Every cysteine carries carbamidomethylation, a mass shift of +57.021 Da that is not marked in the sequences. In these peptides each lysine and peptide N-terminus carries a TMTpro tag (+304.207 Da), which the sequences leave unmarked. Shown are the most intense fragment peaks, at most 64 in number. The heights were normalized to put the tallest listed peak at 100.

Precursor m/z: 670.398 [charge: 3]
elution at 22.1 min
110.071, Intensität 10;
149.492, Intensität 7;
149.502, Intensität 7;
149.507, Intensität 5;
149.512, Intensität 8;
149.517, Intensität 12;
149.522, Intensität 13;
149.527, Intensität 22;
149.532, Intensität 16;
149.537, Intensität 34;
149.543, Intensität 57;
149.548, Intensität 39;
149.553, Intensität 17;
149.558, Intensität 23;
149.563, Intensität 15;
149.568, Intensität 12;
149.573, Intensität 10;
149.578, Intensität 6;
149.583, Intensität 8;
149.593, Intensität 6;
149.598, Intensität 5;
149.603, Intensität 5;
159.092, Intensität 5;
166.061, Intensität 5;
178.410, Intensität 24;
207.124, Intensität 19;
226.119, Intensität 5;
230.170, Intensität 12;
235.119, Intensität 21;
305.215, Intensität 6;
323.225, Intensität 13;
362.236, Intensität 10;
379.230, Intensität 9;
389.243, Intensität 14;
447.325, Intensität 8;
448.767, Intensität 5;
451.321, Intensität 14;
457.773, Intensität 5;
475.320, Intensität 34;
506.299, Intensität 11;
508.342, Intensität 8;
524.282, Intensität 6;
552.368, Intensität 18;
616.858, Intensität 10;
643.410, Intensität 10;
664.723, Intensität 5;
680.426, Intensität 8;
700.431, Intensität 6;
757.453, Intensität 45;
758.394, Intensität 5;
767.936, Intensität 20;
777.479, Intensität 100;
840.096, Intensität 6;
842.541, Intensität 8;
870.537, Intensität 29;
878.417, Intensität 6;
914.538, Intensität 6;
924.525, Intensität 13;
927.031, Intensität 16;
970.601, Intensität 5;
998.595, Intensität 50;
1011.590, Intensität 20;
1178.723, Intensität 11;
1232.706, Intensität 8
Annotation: H immonium = 110.071; int PH-CO = 207.124; int QP = 226.119; int PH = 235.119; intact tag = 305.215; b1 = 362.236; y4(2+) = 389.243; a2 = 447.325; y5-H2O(2+) = 448.767; y1 = 451.321; y5(2+) = 457.773; b2 = 475.320; y6(2+) = 506.299; int PAGGIQ = 524.282; y2 = 552.368; b10(2+) = 616.858; b4 = 643.410; precursor-NH3(3+) = 664.723; y3 = 680.426; b5 = 700.431; b6 = 757.453; y12(2+) = 767.936; y4 = 777.479; a7 = 842.541; b7 = 870.537; y5 = 914.538; a8 = 970.601; b8 = 998.595; y6 = 1011.590; b10 = 1232.706
Top candidate: GLPAGGIQPHPQTK 99%
Modifications: only the fixed ones
Intensity explained: 53%
Backbone bonds with an ion: 12 of 13
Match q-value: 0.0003
Protein's organism: Homo sapiens
Measured neutral mass: 2008.172 Da
Termini: one end was not made by the enzyme

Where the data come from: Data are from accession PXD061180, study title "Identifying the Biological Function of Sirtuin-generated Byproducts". The sample was taken from Homo sapiens. Conditions of this sample: strain: HCT116; material: cell lysate; extract: soluble fraction after 48-58 °C heat gradient; multiplexed treatments: water control, O-acetyl-ADP-ribose, ADP-ribose, nicotinamide, NAD, AMP (1 mM each). The enzyme used for digestion was trypsin. MS2 spectra: HCD, acquired on Orbitrap Fusion Lumos.